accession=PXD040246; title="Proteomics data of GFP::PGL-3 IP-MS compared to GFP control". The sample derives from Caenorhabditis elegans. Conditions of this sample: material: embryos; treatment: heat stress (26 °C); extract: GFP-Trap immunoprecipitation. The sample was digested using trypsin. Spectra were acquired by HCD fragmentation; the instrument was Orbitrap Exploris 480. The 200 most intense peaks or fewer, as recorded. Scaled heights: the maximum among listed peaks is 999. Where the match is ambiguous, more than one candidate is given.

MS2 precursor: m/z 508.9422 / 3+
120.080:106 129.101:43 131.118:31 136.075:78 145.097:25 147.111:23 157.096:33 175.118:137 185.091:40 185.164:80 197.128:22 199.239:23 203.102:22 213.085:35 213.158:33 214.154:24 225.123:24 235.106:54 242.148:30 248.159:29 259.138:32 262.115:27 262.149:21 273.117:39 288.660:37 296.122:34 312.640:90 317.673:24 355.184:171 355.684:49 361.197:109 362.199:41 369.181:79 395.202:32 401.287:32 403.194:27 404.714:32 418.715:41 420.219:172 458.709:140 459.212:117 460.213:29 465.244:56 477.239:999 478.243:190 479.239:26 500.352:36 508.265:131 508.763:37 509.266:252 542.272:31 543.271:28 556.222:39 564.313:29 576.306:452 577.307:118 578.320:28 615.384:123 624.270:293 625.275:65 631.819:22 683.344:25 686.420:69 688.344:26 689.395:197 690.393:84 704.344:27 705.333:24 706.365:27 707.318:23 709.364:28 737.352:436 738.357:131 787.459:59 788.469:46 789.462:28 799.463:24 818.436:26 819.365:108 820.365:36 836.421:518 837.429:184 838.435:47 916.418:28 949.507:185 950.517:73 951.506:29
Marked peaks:
  129.101 int(VG-CO)
  157.096 int(VG)
  175.118 y1
  185.164 int(IV-CO)
  213.158 int(IV)
  259.138 y2-NH3
  273.117 b2
  288.660 y6^2
  312.640 b5^2
  369.181 b6^2
  403.194 y4-NH3
  418.715 b7^2
  420.219 y4
  465.244 int(VHDI)
  477.239 y5
  478.243 y5 iso1
  576.306 y6
  577.307 y6 iso1
  624.270 b5
  625.275 b5 iso1
  689.395 y7
  690.393 y7 iso1
  709.364 a6
  737.352 b6
  738.357 b6 iso1
  836.421 b7
  837.429 b7 iso1
  838.435 b7 iso2
  949.507 b8
  950.517 b8 iso1
Likeliest peptide: (cam)-SQVHDIVLVGGSTR
Estimated probability: 50%
Other candidates: SQVHD(cam)IVLVGGSTR (prob. 10%); SQVH(cam)DIVLVGGSTR (prob. 10%)
The doubt is over which residue is modified.